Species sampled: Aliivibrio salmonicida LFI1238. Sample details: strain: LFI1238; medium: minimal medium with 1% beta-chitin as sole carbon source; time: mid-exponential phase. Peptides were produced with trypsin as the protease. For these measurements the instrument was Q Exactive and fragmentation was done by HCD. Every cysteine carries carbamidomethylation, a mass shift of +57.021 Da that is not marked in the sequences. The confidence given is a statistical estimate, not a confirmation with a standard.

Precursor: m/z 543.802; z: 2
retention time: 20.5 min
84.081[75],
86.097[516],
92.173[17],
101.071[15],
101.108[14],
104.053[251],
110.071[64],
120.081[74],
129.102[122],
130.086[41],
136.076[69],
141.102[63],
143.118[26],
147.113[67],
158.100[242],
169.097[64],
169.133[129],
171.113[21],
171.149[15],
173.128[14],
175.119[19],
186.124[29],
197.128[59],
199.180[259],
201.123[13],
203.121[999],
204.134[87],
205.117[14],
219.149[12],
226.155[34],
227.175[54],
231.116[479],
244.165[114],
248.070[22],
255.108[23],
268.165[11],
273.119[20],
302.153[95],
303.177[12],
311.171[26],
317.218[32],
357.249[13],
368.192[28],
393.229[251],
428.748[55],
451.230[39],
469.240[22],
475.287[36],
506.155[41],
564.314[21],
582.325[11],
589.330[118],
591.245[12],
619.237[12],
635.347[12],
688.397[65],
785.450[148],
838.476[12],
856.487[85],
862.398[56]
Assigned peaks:
* 147.113 = y1 +K
* 204.134 = y2 +G
* 317.218 = y3 +I
* 475.287 = y5 +GT
* 589.330 = y6 +N
* 688.397 = y7 +V
* 785.450 = y8 +P
* 393.229 = y8^2
* 856.487 = y9 +A
* 428.748 = y9^2
* 231.116 = b2 +MV
* 302.153 = b3 +A
* 129.102 = y1-H2O
* 130.086 = y1-NH3
* 186.124 = y2-H2O
* 838.476 = y9-H2O
* 203.121 = a2
* 141.102 = internal AP-CO
* 143.118 = internal VA-CO
* 169.097 = internal AP
* 169.133 = internal PV-CO
* 171.113 = internal VA
* 197.128 = internal PV
* 255.108 = internal NGT-H2O
* 268.165 = internal VAP
* 273.119 = internal NGT
* 311.171 = internal PVN
* 368.192 = internal PVNG
* 469.240 = internal PVNGT
* 582.325 = internal PVNGTI
* 84.081 = Imm-K-NH3
* 86.097 = Imm-L/I
* 101.108 = Imm-K
* 104.053 = Imm-M
Sequence: MVAPVNGTIGK
Confidence: near certain
PTMs: none | Calculated mass: 1085.5903 Da | Bond coverage: 8 of 10 | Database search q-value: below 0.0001 | Taxon: Aliivibrio salmonicida | Measured neutral mass: 1085.589 Da | Order taken from the database: M1-V2, G7-T8